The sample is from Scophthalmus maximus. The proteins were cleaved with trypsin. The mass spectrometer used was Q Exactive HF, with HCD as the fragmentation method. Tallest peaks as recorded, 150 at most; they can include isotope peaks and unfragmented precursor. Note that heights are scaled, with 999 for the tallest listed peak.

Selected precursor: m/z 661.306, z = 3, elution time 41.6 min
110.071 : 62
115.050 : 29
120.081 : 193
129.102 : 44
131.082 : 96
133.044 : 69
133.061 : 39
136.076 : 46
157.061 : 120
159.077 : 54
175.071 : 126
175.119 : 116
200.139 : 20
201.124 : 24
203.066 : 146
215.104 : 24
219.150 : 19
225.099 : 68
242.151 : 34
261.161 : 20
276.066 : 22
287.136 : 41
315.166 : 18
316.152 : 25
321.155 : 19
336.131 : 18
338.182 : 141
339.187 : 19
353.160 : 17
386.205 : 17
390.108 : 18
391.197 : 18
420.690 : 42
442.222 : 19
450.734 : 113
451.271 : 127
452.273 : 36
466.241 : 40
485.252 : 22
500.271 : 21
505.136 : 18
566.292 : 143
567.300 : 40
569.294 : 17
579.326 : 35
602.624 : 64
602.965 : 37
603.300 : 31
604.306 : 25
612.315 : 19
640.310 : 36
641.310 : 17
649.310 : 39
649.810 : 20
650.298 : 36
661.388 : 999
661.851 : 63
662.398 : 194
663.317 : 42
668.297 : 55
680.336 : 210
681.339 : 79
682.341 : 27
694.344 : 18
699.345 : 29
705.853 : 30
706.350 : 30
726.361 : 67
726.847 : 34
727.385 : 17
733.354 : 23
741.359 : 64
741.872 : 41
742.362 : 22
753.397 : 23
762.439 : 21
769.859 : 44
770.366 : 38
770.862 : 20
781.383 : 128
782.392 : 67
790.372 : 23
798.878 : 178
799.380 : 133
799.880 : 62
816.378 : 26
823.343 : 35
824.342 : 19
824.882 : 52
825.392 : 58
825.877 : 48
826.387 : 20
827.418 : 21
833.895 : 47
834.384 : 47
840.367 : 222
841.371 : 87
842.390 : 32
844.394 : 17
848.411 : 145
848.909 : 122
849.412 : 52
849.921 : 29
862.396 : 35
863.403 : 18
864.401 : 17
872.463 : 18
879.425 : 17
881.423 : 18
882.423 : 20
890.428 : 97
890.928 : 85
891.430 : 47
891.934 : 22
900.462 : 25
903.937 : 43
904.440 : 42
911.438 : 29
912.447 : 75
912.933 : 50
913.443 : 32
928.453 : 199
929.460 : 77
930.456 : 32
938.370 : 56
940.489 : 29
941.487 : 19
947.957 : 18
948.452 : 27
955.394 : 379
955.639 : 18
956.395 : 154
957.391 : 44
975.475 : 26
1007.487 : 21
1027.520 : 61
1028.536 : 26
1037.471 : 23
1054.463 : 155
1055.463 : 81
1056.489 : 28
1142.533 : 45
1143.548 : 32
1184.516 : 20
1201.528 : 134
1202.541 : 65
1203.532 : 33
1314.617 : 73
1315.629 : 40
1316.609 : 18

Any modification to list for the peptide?
Yes, it bears carbamidomethylation on C11.

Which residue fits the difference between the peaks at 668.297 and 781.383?
Between the peaks lies a gap of 113.086, matching leucine or isoleucine (L/I), for which the residue mass is 113.084.

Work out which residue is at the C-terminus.
Arginine, R.

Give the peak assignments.
955.394 [y7], 840.367 [y6], 680.336 [y5], 928.453 [b8], 120.081 [imm(F)], 1054.463 [y8], 956.395 [y7 iso1], 203.066 [b2], 566.292 [y4], 338.182 [y2], 1201.528 [y9], 781.383 [b7], 451.271 [y3], 175.071 [a2], 175.119 [y1], 890.428 [y14^2], 841.371 [y6 iso1], 890.928 [y14^2 iso1], 1055.463 [y8 iso1], 681.339 [y5 iso1], 929.460 [b8 iso1], 1314.617 [y10], 133.044 [imm(C(cam))], 225.099 [int(SH)], 782.392 [b7 iso1], 1202.541 [y9 iso1], 110.071 [imm(H)], 1027.520 [b9], 938.370 [y7-NH3], 668.297 [b6], 824.882 [y13-H2O^2], 891.430 [y14^2 iso2], 833.895 [y13^2], 136.076 [imm(Y)], 769.859 [y12^2], 957.391 [y7 iso2], 420.690 [y6^2], 466.241 [int(LQSH)], 1315.629 [y10 iso1], 567.300 [y4 iso1], 770.366 [y12^2 iso1], 452.273 [y3 iso1], 640.310 [a6], 823.343 [y6-NH3], 242.151 [int(LQ)], 930.456 [b8 iso2], 682.341 [y5 iso2], 316.152 [b3], 900.462 [a8], 215.104 [int(VD)], 891.934 [y14^2 iso3], 485.252 [int(SHLF)], 276.066 [int(DC(+57.02))], 261.161 [int(LF)], 770.862 [y12^2 iso2], 1184.516 [y9-NH3], 824.342 [y6-NH3 iso1], 339.187 [y2 iso1], 321.155 [y2-NH3], 390.108 [int(DC(+57.02)N)], 505.136 [int(DC(+57.02)ND)], 881.423 [y14-H2O^2], 391.197 [b7^2], 641.310 [a6 iso1]

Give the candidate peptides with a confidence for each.
SDLQSHLFVDC(+57.02)NDIYR (0.99)

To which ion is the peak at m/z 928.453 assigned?
m/z 928.453 corresponds to b8, i.e. the first 8 residues (SDLQSHLF), charge 1+.

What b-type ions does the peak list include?
b2, b3, b6, b7, b8 and b9.